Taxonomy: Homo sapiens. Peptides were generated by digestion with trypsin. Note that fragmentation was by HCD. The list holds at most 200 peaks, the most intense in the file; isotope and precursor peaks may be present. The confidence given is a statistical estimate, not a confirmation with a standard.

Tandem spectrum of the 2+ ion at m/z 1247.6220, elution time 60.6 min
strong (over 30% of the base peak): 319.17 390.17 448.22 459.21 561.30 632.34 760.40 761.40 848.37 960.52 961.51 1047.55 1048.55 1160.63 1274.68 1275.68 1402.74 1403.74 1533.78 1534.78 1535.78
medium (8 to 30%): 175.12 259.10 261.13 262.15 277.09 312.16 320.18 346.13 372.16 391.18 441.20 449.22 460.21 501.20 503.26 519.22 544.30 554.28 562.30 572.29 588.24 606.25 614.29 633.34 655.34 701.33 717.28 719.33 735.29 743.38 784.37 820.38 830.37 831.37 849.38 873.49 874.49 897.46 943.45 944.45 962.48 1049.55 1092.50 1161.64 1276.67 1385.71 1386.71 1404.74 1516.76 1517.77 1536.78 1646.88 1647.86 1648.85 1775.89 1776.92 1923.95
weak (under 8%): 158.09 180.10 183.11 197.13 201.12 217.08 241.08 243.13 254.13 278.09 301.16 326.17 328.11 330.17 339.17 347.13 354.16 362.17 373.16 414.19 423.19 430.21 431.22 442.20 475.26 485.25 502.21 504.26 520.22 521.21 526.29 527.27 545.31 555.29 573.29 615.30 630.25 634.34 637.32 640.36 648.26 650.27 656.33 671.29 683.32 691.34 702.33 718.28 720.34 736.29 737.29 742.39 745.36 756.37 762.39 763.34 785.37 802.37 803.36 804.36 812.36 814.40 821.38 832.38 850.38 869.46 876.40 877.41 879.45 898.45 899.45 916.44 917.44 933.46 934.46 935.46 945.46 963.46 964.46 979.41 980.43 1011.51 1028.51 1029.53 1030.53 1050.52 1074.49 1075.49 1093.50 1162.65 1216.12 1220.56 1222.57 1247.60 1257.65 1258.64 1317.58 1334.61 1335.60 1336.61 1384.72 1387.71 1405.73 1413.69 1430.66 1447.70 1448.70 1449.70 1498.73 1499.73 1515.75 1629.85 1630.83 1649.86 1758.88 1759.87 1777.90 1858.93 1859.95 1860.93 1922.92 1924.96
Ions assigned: 175.12 y1; 262.15 y2; 319.17 y3; 448.22 y4; 561.30 y5; 632.34 y6; 760.40 y7; 873.49 y8; 960.52 y9; 1047.55 y10; 1160.63 y11; 1274.68 y12; 1402.74 y13; 1533.78 y14; 1646.88 y15; 1775.89 y16; 201.12 b2; 330.17 b3; 459.21 b4; 572.29 b5; 719.33 b6; 848.37 b7; 1092.50 b9; 1220.56 b10; 1334.61 b11; 1447.70 b12; 158.09 y1-NH3; 301.16 y3-H2O; 430.21 y4-H2O; 742.39 y7-H2O; 743.38 y7-NH3; 1029.53 y10-H2O; 1257.65 y12-NH3; 1384.72 y13-H2O; 1385.71 y13-NH3; 1516.76 y14-NH3; 1629.85 y15-NH3; 1758.88 y16-NH3; 879.45 y16-H2O(2+); 1858.93 y17-CH4SO; 183.11 b2-H2O; 312.16 b3-H2O; 441.20 b4-H2O; 554.28 b5-H2O; 655.34 b6-CH4SO; 784.37 b7-CH4SO; 830.37 b7-H2O; 897.46 b8-CH4SO; 943.45 b8-H2O; 1028.51 b9-CH4SO; 1074.49 b9-H2O; 1317.58 b11-NH3; 1430.66 b12-NH3; 431.22 a4; 544.30 a5; 691.34 a6; 820.38 a7; 217.08 internal SE; 241.08 internal EE-H2O; 243.13 internal EI; 259.10 internal EE; 261.13 internal IM[Oxidation]; 277.09 internal M[Oxidation]E; 328.11 internal SEE-H2O; 346.13 internal SEE; 372.16 internal EIM[Oxidation]-H2O; 390.17 internal EIM[Oxidation]; 519.22 internal EEIM[Oxidation]; 521.21 internal M[Oxidation]EIM; 278.09 internal M[Oxidation]E+i; 320.18 y3+i; 347.13 internal SEE+i; 373.16 internal EIM[Oxidation]-H2O+i; 391.18 internal EIM[Oxidation]+i; 442.20 b4-H2O+i; 449.22 y4+i; 460.21 b4+i; 520.22 internal EEIM[Oxidation]+i; 545.31 a5+i; 555.29 b5-H2O+i; 562.30 y5+i; 573.29 b5+i; 633.34 y6+i; 634.34 y6+2i; 720.34 b6+i; 761.40 y7+i; 821.38 a7+i; 831.37 b7-H2O+i; 832.38 b7-H2O+2i; 849.38 b7+i; 850.38 b7+2i; 874.49 y8+i; 944.45 b8-H2O+i; 945.46 b8-H2O+2i; 1030.53 y10-H2O+i; 1048.55 y10+i; 1049.55 y10+2i; 1093.50 b9+i; 1161.64 y11+i; 1275.68 y12+i; 1276.67 y12+2i; 1335.60 b11+i; 1336.61 b11+2i; 1386.71 y13-NH3+i; 1387.71 y13-NH3+2i; 1403.74 y13+i; 1404.74 y13+2i; 1448.70 b12+i; 1449.70 b12+2i; 1517.77 y14-NH3+i; 1534.78 y14+i; 1535.78 y14+2i; 1536.78 y14+3i; 1759.87 y16-NH3+i; 1859.95 y17-CH4SO+i
Potential peptides:
  LSEEIM[Oxidation]EIMQNLSSIQALEGSR, probability 99%
Modified residues: oxidation on M6; Formula: C103H176N28O39S2; Mass error: +8.2 ppm; Taxon: Homo sapiens; Measured neutral mass: 2493.229 Da; Order taken from the database: L1-S2